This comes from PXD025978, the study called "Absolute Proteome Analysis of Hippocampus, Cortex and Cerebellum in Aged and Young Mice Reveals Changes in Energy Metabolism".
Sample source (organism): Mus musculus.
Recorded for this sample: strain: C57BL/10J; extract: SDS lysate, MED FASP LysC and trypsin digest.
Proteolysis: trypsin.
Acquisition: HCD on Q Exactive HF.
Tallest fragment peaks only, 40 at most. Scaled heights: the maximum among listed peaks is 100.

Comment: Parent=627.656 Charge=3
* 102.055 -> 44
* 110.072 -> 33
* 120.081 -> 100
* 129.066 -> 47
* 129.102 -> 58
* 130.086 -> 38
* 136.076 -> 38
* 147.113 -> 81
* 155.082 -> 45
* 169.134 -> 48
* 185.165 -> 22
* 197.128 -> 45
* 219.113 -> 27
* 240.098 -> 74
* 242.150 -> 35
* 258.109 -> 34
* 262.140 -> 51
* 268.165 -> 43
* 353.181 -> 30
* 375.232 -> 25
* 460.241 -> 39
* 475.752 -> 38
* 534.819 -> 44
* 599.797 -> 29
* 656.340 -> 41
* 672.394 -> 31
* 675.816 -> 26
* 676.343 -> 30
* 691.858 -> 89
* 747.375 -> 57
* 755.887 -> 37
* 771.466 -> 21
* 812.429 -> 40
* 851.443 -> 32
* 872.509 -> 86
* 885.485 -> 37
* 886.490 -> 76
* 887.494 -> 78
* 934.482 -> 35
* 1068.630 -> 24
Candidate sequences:
  EQLQALNDRFAGYIDK | 0.90
Modifications: none
Molecular formula: C83H129N23O27
Theoretical neutral mass: 1879.9428 Da
Matched intensity: 53%
Cleavages seen: 7 of 15
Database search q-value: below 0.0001
Protein match: Neurofilament heavy polypeptide (Nefh, P19246)
Protein positions: 97-112
Species: Mus musculus
Observed mass: 1879.946 Da
Marked peaks:
* 147.113 = y1
* 262.140 = y2
* 599.797 = y10++
* 656.340 = y11++
* 691.858 = y12++
* 755.887 = y13++
* 812.429 = y14++
* 258.109 = b2
* 129.102 = y1-H2O
* 130.086 = y1-NH3
* 747.375 = y13-NH3++
* 240.098 = b2-H2O
* 353.181 = b3-H2O
* 102.055 = a1
* 129.066 = int AG
* 219.113 = int FA
* 242.150 = int QL
* 120.081 = F immonium
* 136.076 = Y immonium